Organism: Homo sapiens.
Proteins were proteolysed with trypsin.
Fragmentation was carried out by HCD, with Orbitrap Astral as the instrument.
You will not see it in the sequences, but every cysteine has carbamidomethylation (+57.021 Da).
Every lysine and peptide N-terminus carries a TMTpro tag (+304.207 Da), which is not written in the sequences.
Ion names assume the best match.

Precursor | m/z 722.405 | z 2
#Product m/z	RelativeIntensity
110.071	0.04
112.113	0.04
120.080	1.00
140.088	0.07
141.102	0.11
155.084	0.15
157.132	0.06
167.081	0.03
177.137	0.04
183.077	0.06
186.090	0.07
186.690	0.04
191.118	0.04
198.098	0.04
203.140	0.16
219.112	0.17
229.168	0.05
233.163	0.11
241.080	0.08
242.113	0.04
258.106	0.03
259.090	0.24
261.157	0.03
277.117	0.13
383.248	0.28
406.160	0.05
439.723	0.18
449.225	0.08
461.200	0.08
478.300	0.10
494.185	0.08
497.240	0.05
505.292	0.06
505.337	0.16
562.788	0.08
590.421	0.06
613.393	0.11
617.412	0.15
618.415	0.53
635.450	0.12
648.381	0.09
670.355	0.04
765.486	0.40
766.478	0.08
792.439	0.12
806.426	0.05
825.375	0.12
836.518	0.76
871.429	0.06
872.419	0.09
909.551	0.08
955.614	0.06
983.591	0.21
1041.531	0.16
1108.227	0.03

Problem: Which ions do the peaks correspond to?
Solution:
y2 +AI	203.14
b2 +TV	505.34
b3 +L	618.42
b4 +F	765.49
b5 +A	836.52
b6 +F	983.59
a3	590.42
FA-CO internal	191.12
FA internal	219.11
FE internal	277.12
FEE internal	406.16
Imm-F	120.08

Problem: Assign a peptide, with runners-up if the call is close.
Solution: TVLFAFEEAI, 0.99